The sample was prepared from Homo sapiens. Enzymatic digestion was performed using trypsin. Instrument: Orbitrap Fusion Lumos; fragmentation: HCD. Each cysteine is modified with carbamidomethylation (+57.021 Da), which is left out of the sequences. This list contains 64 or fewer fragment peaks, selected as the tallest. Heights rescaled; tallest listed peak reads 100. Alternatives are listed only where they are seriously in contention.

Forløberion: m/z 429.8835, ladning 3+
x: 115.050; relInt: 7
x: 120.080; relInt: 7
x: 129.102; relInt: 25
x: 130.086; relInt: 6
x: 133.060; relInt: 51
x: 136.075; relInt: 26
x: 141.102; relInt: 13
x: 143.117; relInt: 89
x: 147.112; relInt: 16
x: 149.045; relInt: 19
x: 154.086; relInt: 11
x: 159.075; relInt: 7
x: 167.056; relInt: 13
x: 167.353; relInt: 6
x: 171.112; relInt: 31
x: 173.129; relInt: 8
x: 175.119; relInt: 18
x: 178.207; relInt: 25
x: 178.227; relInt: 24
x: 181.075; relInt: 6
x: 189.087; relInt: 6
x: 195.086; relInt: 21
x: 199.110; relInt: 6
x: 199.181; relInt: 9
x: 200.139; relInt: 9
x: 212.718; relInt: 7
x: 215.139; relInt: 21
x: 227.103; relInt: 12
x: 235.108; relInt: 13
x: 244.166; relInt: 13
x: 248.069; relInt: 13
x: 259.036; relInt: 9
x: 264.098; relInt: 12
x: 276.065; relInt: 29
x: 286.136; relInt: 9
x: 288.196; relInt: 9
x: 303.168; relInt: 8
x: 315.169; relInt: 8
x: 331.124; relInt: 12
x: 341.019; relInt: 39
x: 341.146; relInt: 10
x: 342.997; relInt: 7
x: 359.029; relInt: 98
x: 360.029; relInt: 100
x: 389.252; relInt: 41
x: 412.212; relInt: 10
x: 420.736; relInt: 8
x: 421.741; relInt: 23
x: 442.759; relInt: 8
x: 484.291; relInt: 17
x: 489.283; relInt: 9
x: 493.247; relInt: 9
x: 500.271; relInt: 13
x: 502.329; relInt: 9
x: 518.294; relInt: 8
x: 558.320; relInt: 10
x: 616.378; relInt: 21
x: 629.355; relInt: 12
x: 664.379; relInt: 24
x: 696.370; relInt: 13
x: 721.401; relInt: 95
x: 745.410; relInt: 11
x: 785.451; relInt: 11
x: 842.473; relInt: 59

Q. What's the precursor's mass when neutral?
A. By the relation M = (m/z − 1.00728) × 3, M is 1286.629 Da.

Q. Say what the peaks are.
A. 143.117 = a2, 842.473 = y6, 389.252 = y2, 171.112 = b2, 129.102 = y1-H2O, 421.741 = y6²⁺, 616.378 = y4, 147.112 = y1, 696.370 = internal PENIK[GG], 745.410 = y5, 341.146 = internal PEN, 286.136 = b3, 493.247 = y7-NH3²⁺, 502.329 = y3, 130.086 = y1-NH3

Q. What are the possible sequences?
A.
  AVDCPENIK[GG]K - 99%

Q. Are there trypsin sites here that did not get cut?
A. No.

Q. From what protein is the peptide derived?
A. Serine/threonine-protein kinase Chk1 (CHEK1, O14757), residues 45 to 54.

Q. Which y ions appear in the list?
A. y1, y2, y3, y4, y5 and y6.